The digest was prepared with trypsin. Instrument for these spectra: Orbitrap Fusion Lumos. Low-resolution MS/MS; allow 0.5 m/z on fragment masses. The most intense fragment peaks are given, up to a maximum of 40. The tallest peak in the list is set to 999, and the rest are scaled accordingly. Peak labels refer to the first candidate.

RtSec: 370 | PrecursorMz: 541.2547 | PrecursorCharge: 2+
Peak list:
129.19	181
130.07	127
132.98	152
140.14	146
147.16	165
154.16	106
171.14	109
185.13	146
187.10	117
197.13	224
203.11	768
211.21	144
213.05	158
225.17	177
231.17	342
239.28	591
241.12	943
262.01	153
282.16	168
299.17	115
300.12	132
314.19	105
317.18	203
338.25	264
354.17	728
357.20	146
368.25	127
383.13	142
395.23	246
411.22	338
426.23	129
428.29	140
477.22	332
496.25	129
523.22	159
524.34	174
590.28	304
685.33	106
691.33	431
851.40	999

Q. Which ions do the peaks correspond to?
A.
147.16 y1+ +K
317.18 y3+ +GI
477.22 y4+ +C[Carbamidomethyl]
239.28 y4++
590.28 y5+ +L
691.33 y6+ +T
851.40 y7+ +C[Carbamidomethyl]
426.23 y7++
231.17 b2+ +TE
299.17 y3-H2O+
300.12 y3-NH3+
213.05 b2-H2O+
203.11 a2+

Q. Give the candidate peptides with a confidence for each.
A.
* TEC[Carbamidomethyl]TLC[Carbamidomethyl]GIK (confidence 99%)